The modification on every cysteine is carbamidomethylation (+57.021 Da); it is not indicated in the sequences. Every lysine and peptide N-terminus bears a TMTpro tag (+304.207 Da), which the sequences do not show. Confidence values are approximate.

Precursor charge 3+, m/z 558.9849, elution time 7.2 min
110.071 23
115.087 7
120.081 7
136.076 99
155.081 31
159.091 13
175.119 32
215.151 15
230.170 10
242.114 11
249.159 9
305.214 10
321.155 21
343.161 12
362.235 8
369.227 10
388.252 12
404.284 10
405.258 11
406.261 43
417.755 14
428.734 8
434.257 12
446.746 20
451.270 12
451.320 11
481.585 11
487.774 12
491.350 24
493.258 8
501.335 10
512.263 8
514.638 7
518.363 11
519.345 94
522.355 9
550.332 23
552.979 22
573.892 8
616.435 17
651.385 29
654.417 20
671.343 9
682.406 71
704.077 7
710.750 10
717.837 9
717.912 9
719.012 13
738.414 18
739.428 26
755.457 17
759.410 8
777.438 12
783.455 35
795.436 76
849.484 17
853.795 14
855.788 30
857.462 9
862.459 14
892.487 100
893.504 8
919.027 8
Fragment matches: 175.119 is y1, 451.270 is y3, 550.332 is y4, 651.385 is y5, 738.414 is y6, 795.436 is y7, 892.487 is y8, 446.746 is y8²⁺, 406.261 is b1, 519.345 is b2, 682.406 is b3, 783.455 is b4, 321.155 is y2-NH3, 501.335 is b2-H2O, 491.350 is a2, 654.417 is a3, 755.457 is a4, 552.979 is parent-H2O³⁺, 155.081 is PG internal, 242.114 is PGS internal, 343.161 is TPGS internal, 136.076 is immonium Y, 305.214 is cleaved tag
Best match: TIYTPGSTVLYR, probability 99%
Matched intensity: 64%
Bonds covered: 10 of 11
Order not shown by the fragments: L10-Y11

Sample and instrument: Sample from Homo sapiens. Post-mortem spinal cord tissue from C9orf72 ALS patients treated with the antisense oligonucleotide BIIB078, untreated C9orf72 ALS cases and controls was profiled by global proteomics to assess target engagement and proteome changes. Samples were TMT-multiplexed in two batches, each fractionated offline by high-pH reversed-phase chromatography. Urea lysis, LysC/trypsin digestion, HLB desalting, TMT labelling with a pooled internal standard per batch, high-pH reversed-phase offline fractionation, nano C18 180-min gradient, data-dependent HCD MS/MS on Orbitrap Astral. Experimental condition: run type: fraction series; material: spinal cord tissue; extract: high-pH reversed-phase peptide fraction; fraction: 05. Digestion of the proteins employed trypsin. For these measurements the instrument was Orbitrap Astral and fragmentation was done by HCD.